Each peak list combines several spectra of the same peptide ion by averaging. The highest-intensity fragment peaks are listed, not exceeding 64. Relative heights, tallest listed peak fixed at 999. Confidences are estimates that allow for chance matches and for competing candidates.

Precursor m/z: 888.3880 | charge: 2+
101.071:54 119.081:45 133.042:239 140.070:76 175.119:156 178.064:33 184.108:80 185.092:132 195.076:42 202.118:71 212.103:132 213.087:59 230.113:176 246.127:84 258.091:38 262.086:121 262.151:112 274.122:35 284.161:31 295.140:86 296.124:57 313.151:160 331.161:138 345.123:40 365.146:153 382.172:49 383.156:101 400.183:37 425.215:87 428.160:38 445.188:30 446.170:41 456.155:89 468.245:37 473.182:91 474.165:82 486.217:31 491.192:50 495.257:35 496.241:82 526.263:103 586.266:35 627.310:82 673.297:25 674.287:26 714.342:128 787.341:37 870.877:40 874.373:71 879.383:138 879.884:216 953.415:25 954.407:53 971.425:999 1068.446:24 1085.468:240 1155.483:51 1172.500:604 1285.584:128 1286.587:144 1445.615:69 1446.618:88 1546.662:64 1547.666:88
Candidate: QTTC[+57.0215]ISNPC[+57.0215]STTYSR
ID confidence: very high
Modifications: carbamidomethylation on C4 and carbamidomethylation on C9; Formula: C70H114N22O28S2; Calculated mass: 1774.7614 Da; Explained intensity: 81%; Backbone bonds with an ion: 13 of 14; Source protein: Keratin-associated protein 11-1 (KRTAP11-1, Q8IUC1); Protein positions: 88-102; Order not shown by the fragments: Q1-T2
Fragment ions:
101.071 54 a1
119.081 45 unassigned
133.042 239 imm. C(cam)
140.070 76 unassigned
175.119 156 y1
178.064 33 unassigned
184.108 80 unassigned
185.092 132 unassigned
195.076 42 unassigned
202.118 71 a2
212.103 132 b2-H2O
213.087 59 b2-NH3
230.113 176 b2
246.127 84 int(C[+57.0215]I-CO)
258.091 38 int(PC[+57.0215])
262.086 121 int(TC[+57.0215])
262.151 112 y2
274.122 35 int(C[+57.0215]I)
284.161 31 unassigned
295.140 86 unassigned
296.124 57 unassigned
313.151 160 b3-H2O
331.161 138 b3
345.123 40 int(PC[+57.0215]S)
365.146 153 unassigned
382.172 49 unassigned
383.156 101 unassigned
400.183 37 unassigned
425.215 87 y3
428.160 38 unassigned
445.188 30 unassigned
446.170 41 int(PC[+57.0215]ST)
456.155 89 unassigned
468.245 37 unassigned
473.182 91 b4-H2O
474.165 82 b4-NH3
486.217 31 y8 2+
491.192 50 b4
495.257 35 unassigned
496.241 82 unassigned
526.263 103 y4
586.266 35 b5-H2O
627.310 82 y5
673.297 25 b6-H2O
674.287 26 b6-NH3
714.342 128 y6
787.341 37 b7-H2O
870.877 40 unassigned
874.373 71 y7
879.383 138 parent-H2O 2+
879.884 216 parent-H2O 2+ isotope
953.415 25 y8-H2O
954.407 53 y8-NH3
971.425 999 y8
1068.446 24 y9-NH3
1085.468 240 y9
1155.483 51 y10-NH3
1172.500 604 y10
1285.584 128 y11
1286.587 144 y11 isotope
1445.615 69 y12
1446.618 88 y12 isotope
1546.662 64 y13
1547.666 88 y13 isotope

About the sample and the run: In terms of species, the sample is from Homo sapiens. Precursors were fragmented using HCD.